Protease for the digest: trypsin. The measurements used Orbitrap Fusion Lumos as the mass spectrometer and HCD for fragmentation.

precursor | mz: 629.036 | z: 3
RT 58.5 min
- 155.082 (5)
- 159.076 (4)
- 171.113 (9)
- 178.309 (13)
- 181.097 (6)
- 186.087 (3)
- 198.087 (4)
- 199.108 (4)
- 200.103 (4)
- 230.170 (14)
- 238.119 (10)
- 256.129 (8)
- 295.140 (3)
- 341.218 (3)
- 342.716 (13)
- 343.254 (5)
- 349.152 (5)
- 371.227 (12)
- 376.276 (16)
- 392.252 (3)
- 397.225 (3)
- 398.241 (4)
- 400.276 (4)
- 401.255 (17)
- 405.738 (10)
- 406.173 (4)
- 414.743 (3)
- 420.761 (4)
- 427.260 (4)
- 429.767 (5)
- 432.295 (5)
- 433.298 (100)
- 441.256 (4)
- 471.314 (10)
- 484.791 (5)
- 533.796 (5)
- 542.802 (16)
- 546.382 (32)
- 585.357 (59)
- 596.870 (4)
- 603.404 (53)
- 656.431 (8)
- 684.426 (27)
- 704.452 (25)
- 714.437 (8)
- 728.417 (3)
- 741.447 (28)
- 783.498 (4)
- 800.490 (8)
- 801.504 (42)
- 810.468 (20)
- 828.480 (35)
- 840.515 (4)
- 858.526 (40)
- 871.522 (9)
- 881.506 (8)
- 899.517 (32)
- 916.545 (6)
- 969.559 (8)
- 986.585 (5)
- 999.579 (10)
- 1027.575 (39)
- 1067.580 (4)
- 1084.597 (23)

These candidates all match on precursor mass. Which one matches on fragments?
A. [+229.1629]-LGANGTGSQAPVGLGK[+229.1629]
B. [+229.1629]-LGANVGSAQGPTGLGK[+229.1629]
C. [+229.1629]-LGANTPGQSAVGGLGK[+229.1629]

B, which is [+229.1629]-LGANVGSAQGPTGLGK[+229.1629]. The matched b and y ions number 8 for A, 20 for B and 8 for C.

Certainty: secure
Interpreted peaks:
155.08  int. GP
159.08  int. SA
171.11  int. GL
181.10  int. PT-H2O
186.09  int. AN
199.11  int. PT
200.10  int. AQ
230.17  whole tag
238.12  int. GPT-H2O
256.13  int. GPT
343.25  b1+
376.28  y1+
392.25  y6-H2O++
400.28  b2+
401.26  y6++
420.76  y7-H2O++
429.77  y7++
433.30  y2+
471.31  b3+
484.79  y8-H2O++
546.38  y3+
585.36  b4+
603.40  y4+
656.43  a5+
684.43  b5+
704.45  y5+
741.45  b6+
783.50  y6-H2O+
800.49  a7+
801.50  y6+
810.47  b7-H2O+
828.48  b7+
840.52  y7-H2O+
858.53  y7+
871.52  a8+
881.51  b8-H2O+
899.52  b8+
969.56  y8-NH3+
986.59  y8+
999.58  a9+
1027.58  b9+
1067.58  b10-NH3+
1084.60  b10+